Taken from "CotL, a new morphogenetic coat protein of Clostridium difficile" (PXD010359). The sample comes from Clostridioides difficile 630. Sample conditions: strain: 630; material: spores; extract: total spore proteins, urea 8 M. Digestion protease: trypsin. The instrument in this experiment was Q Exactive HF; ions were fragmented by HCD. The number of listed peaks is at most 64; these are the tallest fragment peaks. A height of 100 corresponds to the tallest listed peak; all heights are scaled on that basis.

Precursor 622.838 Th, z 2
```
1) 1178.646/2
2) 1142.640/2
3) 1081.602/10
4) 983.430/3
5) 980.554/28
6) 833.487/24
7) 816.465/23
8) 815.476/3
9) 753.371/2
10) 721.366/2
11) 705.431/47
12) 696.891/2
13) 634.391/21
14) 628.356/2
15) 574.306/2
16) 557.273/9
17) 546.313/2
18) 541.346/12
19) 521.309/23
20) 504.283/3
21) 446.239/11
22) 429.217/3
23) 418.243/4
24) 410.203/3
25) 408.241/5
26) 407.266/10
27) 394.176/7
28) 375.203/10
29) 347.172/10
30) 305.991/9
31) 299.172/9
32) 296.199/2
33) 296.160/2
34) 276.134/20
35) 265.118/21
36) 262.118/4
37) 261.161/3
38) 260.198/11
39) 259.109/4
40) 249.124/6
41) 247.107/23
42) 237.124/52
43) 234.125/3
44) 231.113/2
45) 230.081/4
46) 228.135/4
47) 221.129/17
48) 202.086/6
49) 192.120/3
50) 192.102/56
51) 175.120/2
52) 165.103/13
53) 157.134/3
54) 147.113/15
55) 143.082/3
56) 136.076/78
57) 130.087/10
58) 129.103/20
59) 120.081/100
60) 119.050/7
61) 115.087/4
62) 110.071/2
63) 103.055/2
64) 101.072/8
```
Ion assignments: y1+ 147.113, y2+ 260.198, y3+ 407.266, y4+ 521.309, y5+ 634.391, y6+ 705.431, y7+ 833.487, y8+ 980.554, y9+ 1081.602, b2+ 265.118, y1-H2O+ 129.103, y1-NH3+ 130.087, y4-NH3+ 504.283, y7-NH3+ 816.465, b2-H2O+ 247.107, b3-H2O+ 394.176, a2+ 237.124, internal-TF-CO 221.129, internal-IN 228.135, internal-TF-H2O 231.113, internal-NF-CO 234.125, internal-TF 249.124, internal-FL 261.161, internal-NF 262.118, internal-FQ 276.134, internal-AIN 299.172, internal-FQA 347.172, internal-INF 375.203, internal-AINF 446.239, imm(Q) 101.072, imm(F) 120.081, imm(Y) 136.076
Rank 1: YTFQAINFLK (secure)
PTMs: none | Calculated monoisotopic mass: 1243.6601 Da | Share of listed intensity explained: 78% | Cleavages seen: 9 of 9 | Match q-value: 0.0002 | Source protein: Glutamate racemase (murI, Q181G1) | Neutral mass: 1243.661 Da | Order not shown by the fragments: none